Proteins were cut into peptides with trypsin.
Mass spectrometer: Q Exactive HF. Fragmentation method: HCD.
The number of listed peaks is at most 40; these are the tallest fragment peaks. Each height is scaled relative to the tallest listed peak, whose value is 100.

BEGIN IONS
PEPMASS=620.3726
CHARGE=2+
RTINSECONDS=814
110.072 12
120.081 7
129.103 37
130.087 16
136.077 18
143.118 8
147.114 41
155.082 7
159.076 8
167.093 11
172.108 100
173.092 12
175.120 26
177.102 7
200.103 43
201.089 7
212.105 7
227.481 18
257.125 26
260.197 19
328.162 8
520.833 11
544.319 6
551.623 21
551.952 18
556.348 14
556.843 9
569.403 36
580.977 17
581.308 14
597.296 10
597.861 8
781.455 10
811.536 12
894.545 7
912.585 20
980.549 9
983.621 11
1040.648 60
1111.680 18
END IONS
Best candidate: [Carbamidomethyl]-AAGATNKPVLLK, strong, 85%
Modified residues: carbamidomethylation on the N-terminus; Elemental formula: C55H98N16O16; Calculated mass: 1238.7347 Da; Precursor mass error: -3.2 ppm; Matched intensity: 67%
Fragment assignments: y1+ +K (147.114), y2+ +L (260.197), y5+ +PVL (569.403), y7+ +NK (811.536), y8+ +T (912.585), y9+ +A (983.621), y10+ +G (1040.648), y10++ (520.833), y11+ +A (1111.680), y11++ (556.348), b2+ +[Carbamidomethyl]-AA (200.103), b3+ +G (257.125), b4+ +A (328.162), b10+ (980.549), y1-H2O+ (129.103), y1-NH3+ (130.087), a2+ (172.108), int AT-H2O (155.082), int AT (173.092)